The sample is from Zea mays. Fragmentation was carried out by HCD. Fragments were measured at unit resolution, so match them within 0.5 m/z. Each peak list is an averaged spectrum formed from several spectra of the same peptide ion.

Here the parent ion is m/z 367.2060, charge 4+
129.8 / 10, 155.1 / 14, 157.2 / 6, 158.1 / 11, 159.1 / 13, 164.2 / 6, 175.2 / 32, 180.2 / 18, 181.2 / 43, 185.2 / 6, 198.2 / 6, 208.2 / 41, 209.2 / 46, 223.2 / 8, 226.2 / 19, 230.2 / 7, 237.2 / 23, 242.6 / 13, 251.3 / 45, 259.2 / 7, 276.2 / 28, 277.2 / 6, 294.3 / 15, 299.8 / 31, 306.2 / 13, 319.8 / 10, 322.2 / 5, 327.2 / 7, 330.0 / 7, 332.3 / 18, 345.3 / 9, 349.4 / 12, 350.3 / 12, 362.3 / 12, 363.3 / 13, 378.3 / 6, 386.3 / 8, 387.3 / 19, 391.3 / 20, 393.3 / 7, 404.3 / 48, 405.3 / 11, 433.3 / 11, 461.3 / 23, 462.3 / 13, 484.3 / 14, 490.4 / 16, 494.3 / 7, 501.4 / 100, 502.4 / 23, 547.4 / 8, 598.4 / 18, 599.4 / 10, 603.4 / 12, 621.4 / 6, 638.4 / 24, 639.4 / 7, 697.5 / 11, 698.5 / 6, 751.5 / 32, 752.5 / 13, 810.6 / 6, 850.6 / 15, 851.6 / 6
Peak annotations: y1-H2O 157.2; y1-NH3 158.1; y1 175.2; a2 198.2; b2-H2O 208.2; b2-NH3 209.2; b2 226.2; y6^3+ or y4^2+ 251.3; y2-NH3 259.2; y2 276.2; b6-H2O^2+ 299.8; b3-NH3 306.2; y5^2+ 319.8; b4-H2O 362.3; b4-NH3 or y9^3+ 363.3; y3-H2O 386.3; y3-NH3 387.3; y3 404.3; y3 13C 405.3; b5-H2O 461.3; y4-NH3 484.3; y8^2+ 494.3; y4 501.4; y4 13C 502.4; b6-H2O 598.4; y5 638.4; y5 13C 639.4; b7-H2O 697.5; y6 751.5; y6 13C 752.5; b8-H2O 810.6; y7 850.6; y7 13C 851.6
Possible identities:
1) QPPGVHVLHPQTR (almost certain)
Modifications: none; Matched intensity: 66%; Backbone bonds with an ion: 9 of 12; Residues whose order the peaks leave open: Q1-P2, P3-V5